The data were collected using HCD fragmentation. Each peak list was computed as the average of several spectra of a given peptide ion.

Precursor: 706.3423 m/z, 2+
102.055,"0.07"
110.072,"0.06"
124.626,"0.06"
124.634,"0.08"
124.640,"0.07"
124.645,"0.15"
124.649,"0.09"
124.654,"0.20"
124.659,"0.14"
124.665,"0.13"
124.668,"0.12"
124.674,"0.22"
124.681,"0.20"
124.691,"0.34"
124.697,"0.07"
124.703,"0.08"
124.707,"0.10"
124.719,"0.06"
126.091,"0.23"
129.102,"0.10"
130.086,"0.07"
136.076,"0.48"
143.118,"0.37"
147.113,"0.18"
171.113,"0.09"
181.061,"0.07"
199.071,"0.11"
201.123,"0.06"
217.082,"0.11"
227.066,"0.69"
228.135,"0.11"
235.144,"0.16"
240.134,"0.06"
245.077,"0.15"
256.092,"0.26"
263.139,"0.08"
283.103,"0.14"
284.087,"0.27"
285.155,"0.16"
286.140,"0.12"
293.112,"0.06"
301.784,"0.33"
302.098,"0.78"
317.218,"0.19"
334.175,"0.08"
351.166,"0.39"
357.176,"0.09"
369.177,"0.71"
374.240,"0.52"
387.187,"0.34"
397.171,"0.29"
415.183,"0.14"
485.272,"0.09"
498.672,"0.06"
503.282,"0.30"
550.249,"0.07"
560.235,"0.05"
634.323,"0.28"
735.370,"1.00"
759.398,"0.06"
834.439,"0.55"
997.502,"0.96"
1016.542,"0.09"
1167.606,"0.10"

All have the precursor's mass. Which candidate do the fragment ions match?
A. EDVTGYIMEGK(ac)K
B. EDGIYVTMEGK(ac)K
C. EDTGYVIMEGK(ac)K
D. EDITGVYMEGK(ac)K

Candidate B.

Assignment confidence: firm, 99%
Annotation:
147.113	y1
317.218	y2
374.240	y3
503.282	y4
634.323	y5
735.370	y6
834.439	y7
997.502	y8
1167.606	y10
245.077	b2
302.098	b3
415.183	b4
129.102	y1-H2O
130.086	y1-NH3
485.272	y4-H2O
227.066	b2-H2O
284.087	b3-H2O
397.171	b4-H2O
560.235	b5-H2O
102.055	a1
217.082	a2
387.187	a4
171.113	internal GI
201.123	internal VT
228.135	internal GK(ac)
235.144	internal YV-CO
263.139	internal YV
286.140	internal DGI
334.175	internal GIY
357.176	internal EGK(ac)
126.091	imm. K(ac)-NH3
136.076	imm. Y
143.118	imm. K(ac)